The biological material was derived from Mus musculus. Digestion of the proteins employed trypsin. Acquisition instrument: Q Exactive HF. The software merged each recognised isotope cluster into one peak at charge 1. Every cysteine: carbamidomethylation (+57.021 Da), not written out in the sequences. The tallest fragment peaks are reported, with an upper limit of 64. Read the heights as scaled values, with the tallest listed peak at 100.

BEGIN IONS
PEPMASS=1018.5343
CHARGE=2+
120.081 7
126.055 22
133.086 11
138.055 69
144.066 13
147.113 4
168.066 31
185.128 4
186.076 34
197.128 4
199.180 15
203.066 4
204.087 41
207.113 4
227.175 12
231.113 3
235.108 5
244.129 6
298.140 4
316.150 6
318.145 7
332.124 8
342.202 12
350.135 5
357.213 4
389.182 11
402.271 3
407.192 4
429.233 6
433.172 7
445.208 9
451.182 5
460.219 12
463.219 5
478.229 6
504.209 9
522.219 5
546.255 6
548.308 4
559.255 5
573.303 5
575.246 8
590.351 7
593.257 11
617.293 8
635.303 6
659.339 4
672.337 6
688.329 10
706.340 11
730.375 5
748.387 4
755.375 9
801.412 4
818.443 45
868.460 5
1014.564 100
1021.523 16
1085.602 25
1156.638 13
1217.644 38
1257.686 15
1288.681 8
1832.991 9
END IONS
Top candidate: ILDSFTAAPVPMSTAALK with O-linked sugar of composition HexNAc1 (+203.079 Da); the site is not settled
Probability correct: 0.90
Precursor neutral mass: 2035.054 Da
Labelled peaks: 147.113 [y1], 402.271 [y4], 590.351 [y6], 818.443 [y8], 1014.564 [y10], 1085.602 [y11], 1156.638 [y12], 1257.686 [y13], 227.175 [b2], 342.202 [b3], 429.233 [b4], 748.387 [b7], 659.339 [b6-18], 730.375 [b7-18], 801.412 [b8-18], 199.180 [a2], 138.055 [oxonium HexNAc fragment], 144.066 [oxonium HexNAc fragment], 168.066 [oxonium HexNAc-2H2O], 186.076 [oxonium HexNAc-H2O], 204.087 [oxonium HexNAc], 1832.991 [Y0], 185.128 [int AL], 197.128 [int PV], 203.066 [int DS], 207.113 [int SF-28], 235.108 [int SF], 244.129 [int TAA], 298.140 [int LDS-18], 316.150 [int LDS], 332.124 [int DSF-18], 350.135 [int DSF], 357.213 [int TAAL], 407.192 [int SFTA], 451.182 [int DSFT], 463.219 [int LDSF], 559.255 [int PMSTAA], 120.081 [immonium F]